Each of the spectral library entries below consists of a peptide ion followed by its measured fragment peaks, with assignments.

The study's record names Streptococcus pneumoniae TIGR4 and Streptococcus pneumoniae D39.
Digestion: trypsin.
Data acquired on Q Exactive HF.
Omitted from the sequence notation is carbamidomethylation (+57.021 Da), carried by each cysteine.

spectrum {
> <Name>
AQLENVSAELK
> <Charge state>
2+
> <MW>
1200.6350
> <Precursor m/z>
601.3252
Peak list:
* {84.0661, 0.153}
* {86.0969, 0.187} immonium L/I
* {89.0716, 0.378}
* {101.0716, 0.057} immonium Q
* {102.0553, 0.055} immonium E
* {129.1019, 0.115} y1-18
* {130.0863, 0.094} y1-17
* {147.1138, 0.173} y1
* {155.0816, 0.049}
* {166.0502, 0.122}
* {172.1053, 0.046} a2
* {173.0916, 0.101} AE-28 internal
* {183.0763, 0.524} b2-17
* {186.1211, 0.084}
* {200.1063, 1.000} b2
* {201.0850, 0.073} AE internal
* {214.1181, 0.105} NV internal
* {215.1397, 0.092} LE-28 internal
* {221.1039, 0.066}
* {243.1338, 0.102} LE internal
* {260.1966, 0.186} y2
* {282.1833, 0.046}
* {288.1179, 0.147} SAE internal
* {313.1887, 0.080} b3
* {357.1795, 0.114} LEN internal
* {371.2248, 0.069} y3-18
* {389.2415, 0.107} y3
* {401.2005, 0.055} SAEL internal
* {460.2771, 0.132} y4
* {547.3046, 0.310} y5
* {556.7974, 0.048} y10-18^2
* {646.3773, 0.073} y6
* {726.3405, 0.084}
* {743.3682, 0.063}
* {760.4238, 0.152} y7
* {761.4177, 0.076}
* {889.4530, 0.138} y8
* {921.3916, 0.045}
* {1002.5313, 0.148} y9
* {1003.5494, 0.063}
}
Probability correct: 0.99